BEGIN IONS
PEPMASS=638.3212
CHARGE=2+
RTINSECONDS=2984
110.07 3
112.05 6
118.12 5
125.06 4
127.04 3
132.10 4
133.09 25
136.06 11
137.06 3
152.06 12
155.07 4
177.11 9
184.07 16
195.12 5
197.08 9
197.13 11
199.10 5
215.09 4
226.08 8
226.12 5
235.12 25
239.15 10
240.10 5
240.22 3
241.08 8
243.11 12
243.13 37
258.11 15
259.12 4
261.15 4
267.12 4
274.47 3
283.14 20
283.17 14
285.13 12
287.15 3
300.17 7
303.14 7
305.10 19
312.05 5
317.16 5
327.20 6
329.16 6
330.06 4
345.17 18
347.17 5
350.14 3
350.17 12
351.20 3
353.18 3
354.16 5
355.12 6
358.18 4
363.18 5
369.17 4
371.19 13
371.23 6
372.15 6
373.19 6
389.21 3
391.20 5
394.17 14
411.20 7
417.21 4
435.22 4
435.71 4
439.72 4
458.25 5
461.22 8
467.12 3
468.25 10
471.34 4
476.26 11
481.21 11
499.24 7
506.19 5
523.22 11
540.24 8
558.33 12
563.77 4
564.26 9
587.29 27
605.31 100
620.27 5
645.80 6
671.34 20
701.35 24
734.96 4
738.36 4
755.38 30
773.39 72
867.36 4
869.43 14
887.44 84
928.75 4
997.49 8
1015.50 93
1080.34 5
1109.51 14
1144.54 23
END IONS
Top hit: HPQIEPANQEL (99%)
Modified residues: none; Molecular formula: C55H86N16O19; Precursor mass error: +1.8 ppm; Matched intensity: 60%; Bond coverage: 8 of 10; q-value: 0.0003; Order not shown by the fragments: H1-P2, P6-A7
Explained peaks: 132.10 -> y_1, 261.15 -> y_2, 389.21 -> y_3, 671.34 -> y_6, 235.12 -> b_2, 363.18 -> b_3, 476.26 -> b_4, 605.31 -> b_5, 773.39 -> b_7, 887.44 -> b_8, 1015.50 -> b_9, 1144.54 -> b_10, 243.13 -> y_2-H2O, 371.19 -> y_3-H2O, 345.17 -> b_3-H2O, 458.25 -> b_4-H2O, 587.29 -> b_5-H2O, 755.38 -> b_7-H2O, 869.43 -> b_8-H2O, 435.22 -> b_8-H2O²⁺, 435.71 -> b_8-NH3²⁺, 997.49 -> b_9-H2O, 499.24 -> b_9-H2O²⁺, 563.77 -> b_10-H2O²⁺, 564.26 -> b_10-NH3²⁺, 226.12 -> internal-PQ, 240.10 -> internal-QE-H2O, 243.11 -> internal-NQ, 258.11 -> internal-QE, 283.14 -> internal-PAN, 372.15 -> internal-NQE, 411.20 -> internal-PANQ, 468.25 -> internal-PQIE, 540.24 -> internal-PANQE, 110.07 -> immonium H

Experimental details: Species of origin: Homo sapiens. Sample details: material: primary tumor tissue (rectum); clinical group: rectum adenocarcinoma; extract: HLA class I peptides (W6/32 immunoprecipitation). The peptides were measured without protease digestion. Data acquired on Orbitrap Ascend.